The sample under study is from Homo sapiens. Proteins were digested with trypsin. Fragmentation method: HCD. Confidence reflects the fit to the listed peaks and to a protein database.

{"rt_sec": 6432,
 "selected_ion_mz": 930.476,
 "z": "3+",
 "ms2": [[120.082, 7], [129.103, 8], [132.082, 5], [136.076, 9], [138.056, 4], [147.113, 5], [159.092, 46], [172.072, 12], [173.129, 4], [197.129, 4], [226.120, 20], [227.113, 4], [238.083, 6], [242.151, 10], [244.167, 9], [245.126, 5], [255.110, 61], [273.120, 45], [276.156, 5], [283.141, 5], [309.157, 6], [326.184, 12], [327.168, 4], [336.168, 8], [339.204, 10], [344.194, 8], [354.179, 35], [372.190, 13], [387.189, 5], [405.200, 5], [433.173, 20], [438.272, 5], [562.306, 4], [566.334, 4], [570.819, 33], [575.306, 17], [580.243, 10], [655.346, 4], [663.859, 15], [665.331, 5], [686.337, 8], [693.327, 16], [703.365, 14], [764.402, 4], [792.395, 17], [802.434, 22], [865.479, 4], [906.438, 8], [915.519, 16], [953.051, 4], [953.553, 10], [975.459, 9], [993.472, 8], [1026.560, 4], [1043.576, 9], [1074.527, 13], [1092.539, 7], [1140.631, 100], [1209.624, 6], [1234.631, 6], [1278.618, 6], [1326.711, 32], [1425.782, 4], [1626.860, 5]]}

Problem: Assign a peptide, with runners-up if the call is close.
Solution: GNTVPGYDFLVNSVWPQIVQGLEEK - firm

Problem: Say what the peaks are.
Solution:
1140.63 y10
255.11 b3-H2O
159.09 immonium W
273.12 b3
354.18 b4-H2O
570.82 y10++
1326.71 y11
802.43 y7
226.12 int(PQ)
433.17 int(PGYD)
575.31 y5
915.52 y8
693.33 int(PGYDFL)
663.86 y11++
703.37 y6
372.19 b4
172.07 b2
339.20 int(PQI)
580.24 int(PGYDF)
242.15 int(QI)
136.08 immonium Y
1043.58 y9
686.34 y6-NH3
129.10 y1-H2O
344.19 a4
120.08 immonium F
1209.62 y21++
276.16 y2
405.20 y3
1626.86 y14
245.13 a3
147.11 y1
387.19 y3-H2O
438.27 int(PQIV)
566.33 int(PQIVQ)
655.35 y11-NH3++
197.13 int(VP)
1026.56 y9-NH3
562.31 y10-NH3++
1425.78 y12

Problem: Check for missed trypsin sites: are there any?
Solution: Zero.